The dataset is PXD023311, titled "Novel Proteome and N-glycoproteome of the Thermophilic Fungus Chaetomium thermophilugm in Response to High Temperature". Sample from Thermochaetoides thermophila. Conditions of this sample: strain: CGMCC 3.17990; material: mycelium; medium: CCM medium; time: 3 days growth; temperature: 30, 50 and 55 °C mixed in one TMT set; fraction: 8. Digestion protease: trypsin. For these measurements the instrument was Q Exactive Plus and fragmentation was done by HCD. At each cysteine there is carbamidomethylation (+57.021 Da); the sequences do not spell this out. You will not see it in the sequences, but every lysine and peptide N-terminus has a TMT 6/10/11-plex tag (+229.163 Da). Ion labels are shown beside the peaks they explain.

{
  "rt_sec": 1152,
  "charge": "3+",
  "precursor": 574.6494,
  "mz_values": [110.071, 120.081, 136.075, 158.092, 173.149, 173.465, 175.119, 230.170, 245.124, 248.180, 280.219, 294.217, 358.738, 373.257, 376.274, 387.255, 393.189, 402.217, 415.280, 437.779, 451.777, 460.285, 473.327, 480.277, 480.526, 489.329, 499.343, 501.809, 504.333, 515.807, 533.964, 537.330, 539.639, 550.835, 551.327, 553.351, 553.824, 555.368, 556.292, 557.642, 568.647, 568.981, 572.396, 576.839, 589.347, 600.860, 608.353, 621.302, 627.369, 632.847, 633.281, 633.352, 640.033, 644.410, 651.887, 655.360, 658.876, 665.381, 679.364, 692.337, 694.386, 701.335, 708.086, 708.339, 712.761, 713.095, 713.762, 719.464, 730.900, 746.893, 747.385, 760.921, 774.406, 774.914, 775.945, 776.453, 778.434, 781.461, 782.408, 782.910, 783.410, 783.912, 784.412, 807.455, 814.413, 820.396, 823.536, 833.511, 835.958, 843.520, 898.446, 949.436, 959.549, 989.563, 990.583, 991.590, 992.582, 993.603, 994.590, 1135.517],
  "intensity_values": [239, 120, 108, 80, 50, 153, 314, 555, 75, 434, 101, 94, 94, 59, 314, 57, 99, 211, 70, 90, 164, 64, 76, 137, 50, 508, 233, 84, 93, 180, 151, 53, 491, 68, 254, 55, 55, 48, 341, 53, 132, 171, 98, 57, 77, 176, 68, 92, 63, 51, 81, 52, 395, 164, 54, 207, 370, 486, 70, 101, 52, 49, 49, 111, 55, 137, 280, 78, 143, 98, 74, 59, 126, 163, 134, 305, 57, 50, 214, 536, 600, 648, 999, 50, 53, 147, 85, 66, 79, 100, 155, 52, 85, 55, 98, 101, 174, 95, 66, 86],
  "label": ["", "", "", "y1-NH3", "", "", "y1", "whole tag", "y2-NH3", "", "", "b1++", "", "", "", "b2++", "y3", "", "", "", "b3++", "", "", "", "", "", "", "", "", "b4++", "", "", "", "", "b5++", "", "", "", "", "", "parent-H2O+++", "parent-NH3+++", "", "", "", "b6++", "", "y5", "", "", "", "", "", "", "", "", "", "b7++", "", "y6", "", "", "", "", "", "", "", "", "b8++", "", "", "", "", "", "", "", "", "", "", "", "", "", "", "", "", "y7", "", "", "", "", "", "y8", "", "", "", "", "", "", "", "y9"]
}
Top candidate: KWEQAVEMSR
Probability: 0.99
Chemical formula: C70[13C]8H126N18[15N]2O21S
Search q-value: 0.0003
Protein's organism: Chaetomium thermophilum
Measured neutral mass: 1720.926 Da
Order not shown by the fragments: none